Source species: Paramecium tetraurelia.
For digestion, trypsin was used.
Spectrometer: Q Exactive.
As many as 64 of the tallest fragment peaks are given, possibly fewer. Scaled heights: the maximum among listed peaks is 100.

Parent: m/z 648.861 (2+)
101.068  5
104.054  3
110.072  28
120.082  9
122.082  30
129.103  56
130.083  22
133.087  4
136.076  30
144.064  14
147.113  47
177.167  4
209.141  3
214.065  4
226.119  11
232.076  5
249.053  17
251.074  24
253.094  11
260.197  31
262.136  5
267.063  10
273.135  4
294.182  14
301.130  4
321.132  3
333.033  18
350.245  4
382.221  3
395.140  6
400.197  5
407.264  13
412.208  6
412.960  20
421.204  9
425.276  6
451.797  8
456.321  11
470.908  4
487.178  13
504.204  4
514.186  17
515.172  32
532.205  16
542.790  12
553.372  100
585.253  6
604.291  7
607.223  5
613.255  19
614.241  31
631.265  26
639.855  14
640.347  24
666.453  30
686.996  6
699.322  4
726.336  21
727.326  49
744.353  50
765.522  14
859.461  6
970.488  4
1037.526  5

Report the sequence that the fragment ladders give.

The precursor ion (m/z 648.861, charge 2+) has a neutral mass of 1295.707 Da.

Take water plus a proton (19.018) as the start and read the y series from the C-terminus:
y1 147.113: +128.095 = K
y2 260.197: +113.084 = L/I
y4 456.321: +196.124 = a gap that may be P + V (this step gives no order)
y5 553.372: +97.051 = P
y6 666.453: +113.081 = L/I
y7 765.522: +99.069 = V
Last y -> MH+ (whole peptide): 531.19 = a gap, not read here

b series | from N-terminus | start H+ (1.007):
b2 232.076: +231.069 = a gap that may be C + Q (this step gives no order)
b3 395.140: +163.064 = Y
b4 532.205: +137.065 = H
b5 631.265: +99.060 = V
b6 744.353: +113.088 = L/I
b(n) 1037.526: +293.173 = a gap that may be H + R (this step gives no order)
From the last b ion to the whole peptide (MH+ - H2O): 241.18 = a gap that may be K + L/I (this step gives no order)

The steps fix {231.069}YHVLP{196.124}LK, where a mass stands for residues that they leave open. Each L may be isoleucine.

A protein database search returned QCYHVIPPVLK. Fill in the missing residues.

The gap of 231.069 is QC, calculated 231.068.
The gap of 196.124 is PV, calculated 196.121.
Calculated mass 1295.706 Da; observed 1295.707 Da.

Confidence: near certain, 99%
Ions assigned:
110.072	imm. H
129.103	y1-H2O
136.076	imm. Y
147.113	y1
214.065	b2-H2O
232.076	b2
260.197	y2
273.135	internal YH-CO
294.182	internal PPV
301.130	internal YH
395.140	b3
400.197	internal YHV
407.264	internal VIPP
421.204	b7++
451.797	y8++
456.321	y4
504.204	a4
514.186	b4-H2O
515.172	b4-NH3
532.205	b4
553.372	y5
613.255	b5-H2O
614.241	b5-NH3
631.265	b5
639.855	precursor-H2O++
640.347	precursor-NH3++
666.453	y6
726.336	b6-H2O
727.326	b6-NH3
744.353	b6
765.522	y7
1037.526	b9